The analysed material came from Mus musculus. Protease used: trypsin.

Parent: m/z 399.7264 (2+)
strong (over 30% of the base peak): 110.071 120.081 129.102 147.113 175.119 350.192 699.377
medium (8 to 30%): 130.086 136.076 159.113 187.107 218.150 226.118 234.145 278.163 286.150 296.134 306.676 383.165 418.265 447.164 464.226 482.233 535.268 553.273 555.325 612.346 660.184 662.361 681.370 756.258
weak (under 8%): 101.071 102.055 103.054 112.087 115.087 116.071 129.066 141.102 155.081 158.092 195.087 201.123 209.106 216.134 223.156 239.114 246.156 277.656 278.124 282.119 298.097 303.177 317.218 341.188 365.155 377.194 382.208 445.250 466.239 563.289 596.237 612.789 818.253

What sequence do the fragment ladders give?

The precursor ion at m/z 399.7264 carries charge 2+, so its neutral mass is 797.438 Da.

y series read C-terminus first; origin at water plus a proton (19.018):
y1 147.113: +128.095 = K
y2 218.150: +71.037 = A
y3 317.218: +99.068 = V
y4 418.265: +101.047 = T
y5 555.325: +137.060 = H
y6 612.346: +57.021 = G
y7 699.377: +87.031 = S
Gap between the last y ion and the whole peptide (MH+): 99.07 = V

Starting from a proton (1.007), the b series reads from the N-terminus:
b2 187.107: +186.100 = a gap consistent with S + V
b(n) 482.233: +295.126 = residues left unassigned
MH+ minus water minus the last b ion: 298.20 = residues left unassigned

The spectrum matches VSGHTVAK, whose calculated mass is 797.440 Da.

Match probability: 0.99
Ion assignments:
110.071 → immonium H
129.102 → y1-H2O
130.086 → y1-NH3
147.113 → y1
159.113 → a2
187.107 → b2
195.087 → internal-GH
201.123 → y2-NH3
216.134 → a3
218.150 → y2
226.118 → b3-H2O
239.114 → internal-HT
278.124 → internal-GHT-H2O
278.163 → y5^2
282.119 → internal-SGH
296.134 → internal-GHT
306.676 → y6^2
317.218 → y3
341.188 → y7-H2O^2
350.192 → y7^2
383.165 → internal-SGHT
418.265 → y4
464.226 → b5-H2O
482.233 → b5
555.325 → y5
563.289 → b6-H2O
612.346 → y6
681.370 → y7-H2O
699.377 → y7